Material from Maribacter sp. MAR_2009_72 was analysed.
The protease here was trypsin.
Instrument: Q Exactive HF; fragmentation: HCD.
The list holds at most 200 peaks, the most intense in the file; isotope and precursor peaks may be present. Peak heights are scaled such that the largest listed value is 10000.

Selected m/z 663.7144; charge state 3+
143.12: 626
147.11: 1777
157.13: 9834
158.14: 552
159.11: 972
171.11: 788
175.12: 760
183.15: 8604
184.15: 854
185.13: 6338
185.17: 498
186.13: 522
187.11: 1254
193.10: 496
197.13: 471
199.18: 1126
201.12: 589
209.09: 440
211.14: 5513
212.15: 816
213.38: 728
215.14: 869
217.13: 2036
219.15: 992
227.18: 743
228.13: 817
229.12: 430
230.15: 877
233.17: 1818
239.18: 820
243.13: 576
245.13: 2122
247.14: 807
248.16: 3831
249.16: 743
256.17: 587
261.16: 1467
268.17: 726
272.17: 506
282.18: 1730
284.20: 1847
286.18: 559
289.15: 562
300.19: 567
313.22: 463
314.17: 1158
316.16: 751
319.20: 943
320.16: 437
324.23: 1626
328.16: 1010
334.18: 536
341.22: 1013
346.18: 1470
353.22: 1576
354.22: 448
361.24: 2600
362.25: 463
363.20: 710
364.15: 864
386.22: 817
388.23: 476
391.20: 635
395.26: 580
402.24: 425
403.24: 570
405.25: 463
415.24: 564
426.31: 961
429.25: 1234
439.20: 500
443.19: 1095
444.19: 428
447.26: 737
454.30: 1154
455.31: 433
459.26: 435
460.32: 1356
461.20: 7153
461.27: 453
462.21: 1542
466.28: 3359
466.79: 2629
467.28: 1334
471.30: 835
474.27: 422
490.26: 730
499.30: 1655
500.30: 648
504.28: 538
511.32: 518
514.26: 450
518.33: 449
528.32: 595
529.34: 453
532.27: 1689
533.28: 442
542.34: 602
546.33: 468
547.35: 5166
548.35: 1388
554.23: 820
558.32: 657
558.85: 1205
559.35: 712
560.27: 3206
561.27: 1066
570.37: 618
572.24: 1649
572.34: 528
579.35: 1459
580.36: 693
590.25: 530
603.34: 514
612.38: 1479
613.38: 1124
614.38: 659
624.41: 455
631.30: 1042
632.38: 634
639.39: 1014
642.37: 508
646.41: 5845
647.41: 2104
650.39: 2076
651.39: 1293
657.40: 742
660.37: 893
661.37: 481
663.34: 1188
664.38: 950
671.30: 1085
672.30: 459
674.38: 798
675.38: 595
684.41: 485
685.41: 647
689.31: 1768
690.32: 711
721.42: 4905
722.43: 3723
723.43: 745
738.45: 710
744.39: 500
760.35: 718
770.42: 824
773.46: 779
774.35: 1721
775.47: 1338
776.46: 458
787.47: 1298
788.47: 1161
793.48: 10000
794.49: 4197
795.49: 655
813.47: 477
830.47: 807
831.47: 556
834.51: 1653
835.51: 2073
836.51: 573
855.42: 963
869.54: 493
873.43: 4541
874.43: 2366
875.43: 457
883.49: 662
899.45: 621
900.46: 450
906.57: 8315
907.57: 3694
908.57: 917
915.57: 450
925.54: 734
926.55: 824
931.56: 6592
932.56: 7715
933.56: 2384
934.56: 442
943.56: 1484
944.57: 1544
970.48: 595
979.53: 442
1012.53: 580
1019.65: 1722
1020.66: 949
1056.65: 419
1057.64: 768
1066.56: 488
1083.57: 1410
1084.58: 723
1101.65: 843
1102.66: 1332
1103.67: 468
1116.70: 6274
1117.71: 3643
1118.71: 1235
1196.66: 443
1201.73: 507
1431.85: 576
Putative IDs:
* AIEPFTDVPILFVSVLTK, probability 99%
Molecular formula: C96H153N19O26
Theoretical neutral mass: 1988.1234 Da
Precursor error: -1.0 ppm
Share of listed intensity explained: 43%
Bonds covered: 13 of 17
Source protein: GTPase Der (der, A0A1H4JQA1)
Position in protein: 315-332
Observed mass: 1988.121 Da
Order not shown by the fragments: A1-I2, P4-F5, T6-V8
Annotation: 147.11 (y1); 157.13 (a2); 158.14 (a2 iso1); 185.13 (b2); 186.13 (b2 iso1); 230.15 (y2-H2O); 248.16 (y2); 249.16 (y2 iso1); 282.18 (int. SVL-H2O); 286.18 (a3); 300.19 (int. SVL); 314.17 (b3); 316.16 (int. FVS-H2O); 324.23 (int. PIL); 328.16 (int. PFT-H2O); 334.18 (int. FVS); 346.18 (int. PFT); 361.24 (y3); 362.25 (y3 iso1); 364.15 (int. FTD); 447.26 (int. LFVS); 460.32 (y4); 461.20 (int. PFTD); 462.21 (int. PFTD iso1); 471.30 (int. PILF); 529.34 (y5-H2O); 547.35 (y5); 548.35 (y5 iso1); 570.37 (int. PILFV); 646.41 (y6); 647.41 (y6 iso1); 657.40 (y12-NH3++); 775.47 (y7-H2O); 776.46 (y7-NH3); 793.48 (y7); 794.49 (y7 iso1); 795.49 (y7 iso2); 855.42 (b8-H2O); 873.43 (b8); 874.43 (b8 iso1); 875.43 (b8 iso2); 906.57 (y8); 907.57 (y8 iso1); 908.57 (y8 iso2); 970.48 (b9); 1019.65 (y9); 1020.66 (y9 iso1); 1083.57 (b10); 1084.58 (b10 iso1); 1116.70 (y10); 1117.71 (y10 iso1); 1118.71 (y10 iso2); 1196.66 (b11); 1431.85 (y13)